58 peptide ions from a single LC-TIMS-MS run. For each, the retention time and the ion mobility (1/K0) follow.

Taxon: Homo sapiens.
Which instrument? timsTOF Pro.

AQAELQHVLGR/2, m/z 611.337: 35.8 min, 1/K0 0.935
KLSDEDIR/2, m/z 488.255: 18.3 min, 1/K0 0.847
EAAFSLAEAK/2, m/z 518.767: 42.5 min, 1/K0 0.862
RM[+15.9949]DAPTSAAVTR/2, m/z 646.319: 18.7 min, 1/K0 0.926
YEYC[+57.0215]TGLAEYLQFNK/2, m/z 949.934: 77.9 min, 1/K0 1.157
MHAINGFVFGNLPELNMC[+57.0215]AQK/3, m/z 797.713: 83.8 min, 1/K0 0.953
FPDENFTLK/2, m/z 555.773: 55.9 min, 1/K0 0.875
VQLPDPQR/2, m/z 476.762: 34.8 min, 1/K0 0.822
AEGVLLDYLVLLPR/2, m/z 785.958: 104.7 min, 1/K0 1.045
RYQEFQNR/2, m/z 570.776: 13.8 min, 1/K0 0.854
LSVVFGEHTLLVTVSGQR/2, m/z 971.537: 74.7 min, 1/K0 1.227
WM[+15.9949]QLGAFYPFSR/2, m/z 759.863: 79.2 min, 1/K0 1.023
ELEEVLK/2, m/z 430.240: 38.3 min, 1/K0 0.842
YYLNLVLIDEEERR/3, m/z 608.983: 71.5 min, 1/K0 0.904
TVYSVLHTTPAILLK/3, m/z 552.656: 69.8 min, 1/K0 0.853
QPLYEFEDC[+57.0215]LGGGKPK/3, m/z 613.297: 54.5 min, 1/K0 0.895
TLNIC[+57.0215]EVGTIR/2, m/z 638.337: 55.0 min, 1/K0 0.931
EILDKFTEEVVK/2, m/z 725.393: 60.4 min, 1/K0 1.050
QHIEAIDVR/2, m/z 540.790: 28.8 min, 1/K0 0.891
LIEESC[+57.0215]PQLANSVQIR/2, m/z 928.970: 57.6 min, 1/K0 1.118
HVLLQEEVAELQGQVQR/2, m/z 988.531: 65.7 min, 1/K0 1.173
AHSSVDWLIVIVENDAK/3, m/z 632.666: 90.9 min, 1/K0 0.917
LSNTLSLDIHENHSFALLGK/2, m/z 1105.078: 67.5 min, 1/K0 1.323
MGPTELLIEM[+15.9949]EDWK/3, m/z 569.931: 76.4 min, 1/K0 0.836
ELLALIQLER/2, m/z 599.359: 80.3 min, 1/K0 0.935
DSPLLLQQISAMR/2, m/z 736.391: 80.7 min, 1/K0 1.017
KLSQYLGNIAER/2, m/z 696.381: 43.4 min, 1/K0 1.014
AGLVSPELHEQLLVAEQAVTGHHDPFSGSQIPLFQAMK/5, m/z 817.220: 97.5 min, 1/K0 0.997
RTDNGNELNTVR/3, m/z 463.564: 19.1 min, 1/K0 0.782
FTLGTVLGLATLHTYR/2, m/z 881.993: 87.8 min, 1/K0 1.214
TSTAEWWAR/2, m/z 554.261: 46.4 min, 1/K0 0.870
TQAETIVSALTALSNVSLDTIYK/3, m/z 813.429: 108.4 min, 1/K0 1.052
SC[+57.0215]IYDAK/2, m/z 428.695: 14.7 min, 1/K0 0.788
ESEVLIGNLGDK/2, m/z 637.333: 51.1 min, 1/K0 0.952
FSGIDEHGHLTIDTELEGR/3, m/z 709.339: 55.7 min, 1/K0 0.915
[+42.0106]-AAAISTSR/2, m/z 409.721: 21.8 min, 1/K0 0.770
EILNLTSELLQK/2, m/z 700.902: 77.7 min, 1/K0 1.015
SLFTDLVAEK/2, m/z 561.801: 70.0 min, 1/K0 0.887
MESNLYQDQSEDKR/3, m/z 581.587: 25.4 min, 1/K0 0.850
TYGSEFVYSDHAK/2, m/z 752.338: 36.0 min, 1/K0 1.020
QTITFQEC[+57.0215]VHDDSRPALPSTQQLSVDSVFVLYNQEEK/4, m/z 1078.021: 85.3 min, 1/K0 1.068
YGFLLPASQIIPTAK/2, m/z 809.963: 86.1 min, 1/K0 1.074
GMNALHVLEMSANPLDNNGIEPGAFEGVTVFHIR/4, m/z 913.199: 97.7 min, 1/K0 1.071
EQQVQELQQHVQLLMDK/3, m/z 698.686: 65.0 min, 1/K0 0.907
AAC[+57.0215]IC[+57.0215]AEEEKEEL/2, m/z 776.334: 40.8 min, 1/K0 1.008
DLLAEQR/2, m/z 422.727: 30.6 min, 1/K0 0.801
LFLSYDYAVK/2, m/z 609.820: 64.7 min, 1/K0 0.951
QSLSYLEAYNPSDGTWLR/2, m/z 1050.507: 79.7 min, 1/K0 1.214
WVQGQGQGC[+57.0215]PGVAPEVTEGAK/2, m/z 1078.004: 44.6 min, 1/K0 1.167
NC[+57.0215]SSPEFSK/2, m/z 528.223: 19.0 min, 1/K0 0.834
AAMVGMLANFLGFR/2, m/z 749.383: 104.4 min, 1/K0 1.016
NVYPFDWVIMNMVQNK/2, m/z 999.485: 104.6 min, 1/K0 1.157
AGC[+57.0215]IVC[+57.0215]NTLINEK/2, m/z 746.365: 48.6 min, 1/K0 1.018
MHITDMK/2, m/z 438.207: 21.9 min, 1/K0 0.801
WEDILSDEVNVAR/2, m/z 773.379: 69.6 min, 1/K0 1.037
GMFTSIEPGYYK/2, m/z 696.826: 60.6 min, 1/K0 0.974
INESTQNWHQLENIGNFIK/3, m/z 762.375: 72.8 min, 1/K0 0.902
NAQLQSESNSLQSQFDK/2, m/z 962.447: 46.9 min, 1/K0 1.127